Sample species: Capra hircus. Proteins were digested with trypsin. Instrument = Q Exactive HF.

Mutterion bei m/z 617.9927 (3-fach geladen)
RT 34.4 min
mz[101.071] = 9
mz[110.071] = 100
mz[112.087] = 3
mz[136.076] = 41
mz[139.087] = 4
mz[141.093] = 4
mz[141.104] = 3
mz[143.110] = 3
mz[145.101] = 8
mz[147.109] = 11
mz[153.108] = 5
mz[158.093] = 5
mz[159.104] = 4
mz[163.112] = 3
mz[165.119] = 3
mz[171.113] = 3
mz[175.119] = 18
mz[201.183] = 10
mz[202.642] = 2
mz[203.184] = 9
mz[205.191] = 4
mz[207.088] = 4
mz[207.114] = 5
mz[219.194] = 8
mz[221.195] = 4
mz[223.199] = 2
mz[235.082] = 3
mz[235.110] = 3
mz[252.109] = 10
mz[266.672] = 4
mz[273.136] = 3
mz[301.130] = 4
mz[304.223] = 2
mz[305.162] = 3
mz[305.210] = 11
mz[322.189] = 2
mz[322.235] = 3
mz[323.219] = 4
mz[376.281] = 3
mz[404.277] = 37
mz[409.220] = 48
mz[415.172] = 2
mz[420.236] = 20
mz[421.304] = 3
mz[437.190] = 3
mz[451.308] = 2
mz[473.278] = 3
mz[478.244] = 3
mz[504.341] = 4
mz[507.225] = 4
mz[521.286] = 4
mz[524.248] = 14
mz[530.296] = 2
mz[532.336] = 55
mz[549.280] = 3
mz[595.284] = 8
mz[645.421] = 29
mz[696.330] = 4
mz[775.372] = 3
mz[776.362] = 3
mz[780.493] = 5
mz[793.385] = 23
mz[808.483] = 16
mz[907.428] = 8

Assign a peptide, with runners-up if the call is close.
[iTRAQ8plex]-VQIYHNPTAN[Deamidated]SFR (prob. 99%)

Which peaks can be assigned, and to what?
110.07: immonium H, 532.34: b2, 409.22: y3, 136.08: immonium Y, 404.28: b1, 645.42: b3, 793.39: y7, 175.12: y1, 808.48: b4, 524.25: y4, 252.11: int(HN), 101.07: immonium Q, 907.43: y8, 595.28: y5, 780.49: a4, 158.09: y1-NH3, 207.11: int(SF-CO), 504.34: a2, 521.29: b6-H2O++, 301.13: int(YH), 507.23: y4-NH3, 696.33: y6, 376.28: a1, 473.28: b5++, 776.36: y7-NH3, 305.16: y2-NH3, 273.14: int(YH-CO), 235.11: int(SF), 775.37: y7-H2O, 112.09: immonium R-NH3, 415.17: int(YHN), 530.30: b6++, 322.19: y2